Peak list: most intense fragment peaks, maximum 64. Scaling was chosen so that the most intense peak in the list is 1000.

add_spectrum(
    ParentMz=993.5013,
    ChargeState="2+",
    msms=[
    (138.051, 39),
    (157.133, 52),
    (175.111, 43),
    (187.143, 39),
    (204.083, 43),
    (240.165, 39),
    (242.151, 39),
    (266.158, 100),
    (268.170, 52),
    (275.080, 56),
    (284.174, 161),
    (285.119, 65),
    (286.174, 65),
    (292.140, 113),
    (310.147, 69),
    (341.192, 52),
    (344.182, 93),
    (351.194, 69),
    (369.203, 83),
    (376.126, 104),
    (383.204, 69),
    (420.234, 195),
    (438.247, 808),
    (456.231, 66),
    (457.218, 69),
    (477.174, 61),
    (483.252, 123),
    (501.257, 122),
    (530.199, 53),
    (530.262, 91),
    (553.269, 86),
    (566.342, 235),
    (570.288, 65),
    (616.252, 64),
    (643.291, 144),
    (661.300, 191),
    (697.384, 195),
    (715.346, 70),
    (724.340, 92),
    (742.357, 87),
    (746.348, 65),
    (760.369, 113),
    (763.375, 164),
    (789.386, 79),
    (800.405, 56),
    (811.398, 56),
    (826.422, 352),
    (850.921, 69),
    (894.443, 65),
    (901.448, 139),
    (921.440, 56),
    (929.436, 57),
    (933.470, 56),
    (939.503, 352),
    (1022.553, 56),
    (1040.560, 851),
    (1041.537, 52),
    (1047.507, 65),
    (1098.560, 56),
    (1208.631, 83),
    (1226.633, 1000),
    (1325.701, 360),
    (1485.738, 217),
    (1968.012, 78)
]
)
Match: ALTTNC[Carbamidomethyl]VWTIEMKPGHK (prob. 99%)
Monoisotopic mass: 1984.9863 Da | Precursor error: +0.9 ppm | Cleavages seen: 14 of 16 | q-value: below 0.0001 | Observed mass: 1984.988 Da | Residues the ladder does not order: A1-L2, H16-K17
Ion assignments: y2 (284.174), y3 (341.192), y4 (438.247), y5 (566.342), y6 (697.384), y7 (826.422), y8 (939.503), y9 (1040.560), y10 (1226.633), y11 (1325.701), y12 (1485.738), y13 2+ (800.405), y14 2+ (850.921), y15 2+ (901.448), b3 (286.174), b5 (501.257), b6 (661.300), b7 (760.369), b9 (1047.507), y4-H2O (420.234), y9-H2O (1022.553), y10-H2O (1208.631), b3-H2O (268.170), b5-H2O (483.252), b6-H2O (643.291), b7-H2O (742.357), b8-NH3 (929.436), a2 (157.133), int. NC[Carbamidomethyl] (275.080), int. PGH (292.140), int. TIE (344.182), int. TTNC[Carbamidomethyl] (477.174), int. WTIE (530.262)

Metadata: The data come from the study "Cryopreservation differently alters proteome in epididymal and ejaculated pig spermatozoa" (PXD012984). The sample comes from Sus scrofa domesticus. Sperm pellets extracted in urea/thiourea/CHAPS buffer, cleaned by 1D SDS-PAGE, in-gel trypsin digestion; nanoLC C18 180 min gradient on TripleTOF 5600, data-dependent acquisition for the spectral library and SWATH for quantification. Conditions of this sample: material: spermatozoa. Protein digestion was performed with trypsin. The mass spectrometer was TripleTOF 5600.